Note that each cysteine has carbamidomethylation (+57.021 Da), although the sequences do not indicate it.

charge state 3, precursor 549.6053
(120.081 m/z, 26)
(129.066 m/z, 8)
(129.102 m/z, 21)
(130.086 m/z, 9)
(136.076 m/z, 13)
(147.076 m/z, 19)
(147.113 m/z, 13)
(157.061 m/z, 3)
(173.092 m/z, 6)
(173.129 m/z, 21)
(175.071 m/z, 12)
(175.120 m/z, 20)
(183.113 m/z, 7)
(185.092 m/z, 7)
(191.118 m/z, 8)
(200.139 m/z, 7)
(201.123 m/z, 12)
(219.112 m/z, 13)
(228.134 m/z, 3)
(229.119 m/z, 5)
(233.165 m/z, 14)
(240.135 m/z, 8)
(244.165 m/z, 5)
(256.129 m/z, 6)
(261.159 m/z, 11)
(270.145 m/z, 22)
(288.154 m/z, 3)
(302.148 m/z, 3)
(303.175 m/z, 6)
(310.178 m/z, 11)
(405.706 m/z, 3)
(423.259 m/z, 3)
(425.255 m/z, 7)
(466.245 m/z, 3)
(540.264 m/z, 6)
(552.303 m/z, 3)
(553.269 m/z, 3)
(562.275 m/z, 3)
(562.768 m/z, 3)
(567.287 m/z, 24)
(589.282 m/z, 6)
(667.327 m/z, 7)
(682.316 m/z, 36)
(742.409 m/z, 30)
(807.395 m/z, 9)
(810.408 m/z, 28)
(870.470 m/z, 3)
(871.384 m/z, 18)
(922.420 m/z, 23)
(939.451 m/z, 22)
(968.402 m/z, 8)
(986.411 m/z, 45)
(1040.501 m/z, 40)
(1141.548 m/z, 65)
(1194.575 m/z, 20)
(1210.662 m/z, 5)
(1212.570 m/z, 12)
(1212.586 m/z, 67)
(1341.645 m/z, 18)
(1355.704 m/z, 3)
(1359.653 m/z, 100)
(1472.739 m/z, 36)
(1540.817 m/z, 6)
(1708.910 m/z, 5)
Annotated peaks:
y1 +R 175.12
y2 +Q 303.18
y3 +Y 466.25
y4 +T 567.29
y5 +D 682.32
y6 +K 810.41
y6++ 405.71
y7 +E 939.45
y8 +T 1040.50
y9 +T 1141.55
y10 +A 1212.59
y11 +F 1359.65
y12 +L 1472.74
b2 +SS 175.07
b3 +L 288.15
y7-NH3 922.42
y9-H2O++ 562.28
y9-NH3++ 562.77
y10-H2O 1194.58
y11-H2O 1341.65
b2-H2O 157.06
b3-H2O 270.15
a2 147.08
int AT 173.09
int SL-CO 173.13
int SL-H2O 183.11
int FA-CO 191.12
int SL 201.12
int FA 219.11
int LF-CO 233.17
int LF 261.16
immonium F 120.08
immonium Y 136.08
Peptide candidates:
#1 SSLFATTEKDTYQR (prob. 99%)
Modifications: none | Formula: C71H111N19O26 | Calculated mass: 1645.7948 Da | Intensity explained: 71% | Bonds covered: 12 of 13 | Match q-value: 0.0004 | Precursor neutral mass: 1645.794 Da | Residues the ladder does not order: none

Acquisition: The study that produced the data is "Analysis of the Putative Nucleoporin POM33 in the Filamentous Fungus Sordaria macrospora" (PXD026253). Organism(s): Sordaria macrospora. The sample: material: mycelium; medium: biomalt maize medium (BMM), liquid; time: 3 days growth; extract: anti-TagRFP-T pulldown, in-gel tryptic digest. Cleavage enzyme: trypsin. Measured on Q Exactive HF. Peaks come from MaxQuant's processed lists, in which most multiply charged fragments are given as 1+.